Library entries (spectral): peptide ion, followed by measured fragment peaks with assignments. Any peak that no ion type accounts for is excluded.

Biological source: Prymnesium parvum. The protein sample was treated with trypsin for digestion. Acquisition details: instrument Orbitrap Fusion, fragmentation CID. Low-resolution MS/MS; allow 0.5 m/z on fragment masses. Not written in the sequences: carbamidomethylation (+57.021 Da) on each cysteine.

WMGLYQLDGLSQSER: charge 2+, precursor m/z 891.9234
290.25 13 a2
460.31 12 a4
519.22 32 y4
606.25 62 y5
607.35 19 y5 iso1
651.18 24 b5
776.40 100 y7
777.26 23 y7 iso1
883.32 39 precursor-H2O 2+
1004.41 44 y9
1007.35 31 b8
1115.47 13 y10-NH3
1132.56 41 y10
1133.57 19 y10 iso1
1177.69 37 b10
1295.61 61 y11
1465.75 58 y13
1466.60 18 y13 iso1
1608.77 12 b14
Conf.: high, 99%